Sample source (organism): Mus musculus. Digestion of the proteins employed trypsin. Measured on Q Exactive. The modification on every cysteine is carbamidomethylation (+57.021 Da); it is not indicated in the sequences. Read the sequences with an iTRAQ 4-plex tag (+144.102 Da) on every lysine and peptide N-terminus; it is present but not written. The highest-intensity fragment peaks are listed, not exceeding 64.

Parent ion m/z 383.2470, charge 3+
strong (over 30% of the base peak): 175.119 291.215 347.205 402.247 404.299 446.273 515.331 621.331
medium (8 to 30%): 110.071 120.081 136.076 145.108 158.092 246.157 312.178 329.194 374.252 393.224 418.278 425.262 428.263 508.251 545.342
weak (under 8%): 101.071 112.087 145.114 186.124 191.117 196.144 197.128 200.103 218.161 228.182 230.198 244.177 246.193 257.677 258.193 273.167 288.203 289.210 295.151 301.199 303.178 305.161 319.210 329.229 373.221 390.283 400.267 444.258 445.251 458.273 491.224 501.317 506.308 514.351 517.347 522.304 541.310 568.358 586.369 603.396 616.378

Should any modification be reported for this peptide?
Nope.

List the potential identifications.
TTVVAQLK - 99%

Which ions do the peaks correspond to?
y1+	291.215
b3+	446.273
y2+	404.299
b2+	347.205
y3-NH3+	515.331
tag ion	145.108
b4+	545.342
a3+	418.278
b3-H2O+	428.263
b2-H2O+	329.194
b1+	246.157
imm(Q)	101.071
y4+	603.396
internal AQ	200.103
a4+	517.347
a1+	218.161
b5+	616.378
y4-NH3+	586.369
a2+	319.210
y3-H2O+	514.351